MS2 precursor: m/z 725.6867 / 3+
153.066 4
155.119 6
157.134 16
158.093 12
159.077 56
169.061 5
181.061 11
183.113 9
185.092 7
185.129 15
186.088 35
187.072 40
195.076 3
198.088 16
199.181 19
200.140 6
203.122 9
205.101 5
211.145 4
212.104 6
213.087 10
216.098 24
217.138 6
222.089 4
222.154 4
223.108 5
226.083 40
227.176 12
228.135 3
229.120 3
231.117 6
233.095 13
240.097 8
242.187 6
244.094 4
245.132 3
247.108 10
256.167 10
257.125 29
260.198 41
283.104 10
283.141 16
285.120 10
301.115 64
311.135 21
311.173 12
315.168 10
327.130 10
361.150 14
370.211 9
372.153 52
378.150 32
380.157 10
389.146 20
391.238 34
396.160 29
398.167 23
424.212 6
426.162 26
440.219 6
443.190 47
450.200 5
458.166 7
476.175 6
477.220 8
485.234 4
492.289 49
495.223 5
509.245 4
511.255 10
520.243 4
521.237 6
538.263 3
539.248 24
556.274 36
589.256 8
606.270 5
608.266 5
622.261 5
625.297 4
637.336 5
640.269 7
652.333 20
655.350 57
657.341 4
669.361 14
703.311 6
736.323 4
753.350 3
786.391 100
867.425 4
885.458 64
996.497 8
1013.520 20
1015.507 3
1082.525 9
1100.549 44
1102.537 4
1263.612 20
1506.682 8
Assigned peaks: 260.198 (y2) | 391.238 (y3) | 492.289 (y4) | 655.350 (y5) | 786.391 (y6) | 885.458 (y7) | 1013.520 (y8) | 1100.549 (y9) | 1263.612 (y10) | 187.072 (b2) | 301.115 (b3) | 372.153 (b4) | 443.190 (b5) | 556.274 (b6) | 669.361 (b7) | 242.187 (y2-H2O) | 637.336 (y5-H2O) | 996.497 (y8-NH3) | 169.061 (b2-H2O) | 283.104 (b3-H2O) | 426.162 (b5-NH3) | 538.263 (b6-H2O) | 539.248 (b6-NH3) | 652.333 (b7-NH3) | 159.077 (a2) | 157.134 (internal AL-CO) | 158.093 (internal AN-CO) | 185.129 (internal AL) | 186.088 (internal AN) | 198.088 (internal SQ-H2O) | 199.181 (internal LL-CO) | 200.140 (internal QV-CO) | 203.122 (internal VM-CO) | 205.101 (internal TM-CO) | 216.098 (internal SQ) | 217.138 (internal ML-CO) | 226.083 (internal S[+27.9949]Q-H2O) | 227.176 (internal LL) | 228.135 (internal QV) | 229.120 (internal LS[+27.9949]) | 231.117 (internal VM) | 233.095 (internal TM) | 244.094 (internal S[+27.9949]Q) | 245.132 (internal ML) | 256.167 (internal AAL) | 257.125 (internal ANA) | 315.168 (internal SQV) | 370.211 (internal NAAL) | 378.150 (internal MYT-H2O) | 396.160 (internal MYT) | 509.245 (internal YTML) | 520.243 (internal LS[+27.9949]QY)
Assignment: DANAALLS[+27.9949]QYSQVMYTMLK
Probability correct: 0.85
PTMs: formylation on S8
Mass error: -0.2 ppm
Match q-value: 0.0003
From protein: Uncharacterized protein (SMACR_05559, A0A8S8ZTV1)
Protein's organism: Sordaria macrospora
Neutral mass: 2174.038 Da
Order not shown by the fragments: D1-A2, S8-Q9, L18-K19

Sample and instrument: Species: Sordaria macrospora. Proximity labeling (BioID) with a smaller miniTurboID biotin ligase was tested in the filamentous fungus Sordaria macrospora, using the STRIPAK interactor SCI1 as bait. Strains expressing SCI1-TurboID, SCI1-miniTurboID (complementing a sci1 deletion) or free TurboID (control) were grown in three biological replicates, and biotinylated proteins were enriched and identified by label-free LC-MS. Conditions of this sample: material: mycelium, biotin affinity-enriched proteins; medium: Biomalt maize medium. Enzyme: trypsin. Source instrument: Q Exactive HF. Multiply charged fragments may be listed at their singly charged m/z, since the data were charge-deconvoluted.